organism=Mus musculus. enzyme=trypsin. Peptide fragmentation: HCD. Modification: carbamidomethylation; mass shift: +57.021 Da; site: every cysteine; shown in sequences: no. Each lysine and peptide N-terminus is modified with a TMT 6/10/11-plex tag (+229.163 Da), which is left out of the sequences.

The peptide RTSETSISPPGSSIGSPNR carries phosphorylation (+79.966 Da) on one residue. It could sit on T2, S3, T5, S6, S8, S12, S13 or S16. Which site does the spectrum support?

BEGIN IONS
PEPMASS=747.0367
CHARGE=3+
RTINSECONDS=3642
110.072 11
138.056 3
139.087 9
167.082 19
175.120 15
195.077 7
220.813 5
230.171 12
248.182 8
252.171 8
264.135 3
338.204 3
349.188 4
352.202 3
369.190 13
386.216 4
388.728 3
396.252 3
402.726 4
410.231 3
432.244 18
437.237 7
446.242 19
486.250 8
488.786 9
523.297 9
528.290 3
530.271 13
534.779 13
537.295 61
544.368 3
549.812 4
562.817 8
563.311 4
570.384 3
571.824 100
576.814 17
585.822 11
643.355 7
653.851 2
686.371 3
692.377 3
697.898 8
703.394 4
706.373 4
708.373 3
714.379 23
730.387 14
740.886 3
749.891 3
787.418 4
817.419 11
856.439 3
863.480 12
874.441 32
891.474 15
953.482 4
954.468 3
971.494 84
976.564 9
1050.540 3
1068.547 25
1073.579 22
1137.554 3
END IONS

Modified at S8: RTSETSIS(+79.97)PPGSSIGSPNR. b6++ at 446.242 and b6 at 891.474: consistent with S8, not with S6. The site that agrees with b5++ at 402.726, b6++ at 446.242 and b6 at 891.474 is S8 and not T5. The ions y11++ at 534.779, y10 at 971.494 and y11 at 1068.547 fit S8 and not S12.

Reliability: 0.98
Matched peaks: 175.12 y1, 230.17 tag ion, 352.20 b4++, 369.19 y3-NH3, 386.22 y3, 402.73 b5++, 437.24 b6-H2O++, 446.24 b6++, 486.25 y10++, 530.27 y5, 534.78 y11++, 537.30 b8-H3PO4++, 585.82 b9-H3PO4++, 643.36 y6, 686.37 b4-NH3, 703.39 b4, 706.37 b12-H3PO4++, 714.38 p-H3PO4+++, 730.39 y7, 749.89 b13-H3PO4++, 787.42 b5-NH3, 817.42 y8, 863.48 a6, 874.44 y9, 891.47 b6, 953.48 y10-H2O, 954.47 y10-NH3, 971.49 y10, 1050.54 y11-H2O, 1068.55 y11, 1073.58 b8-H3PO4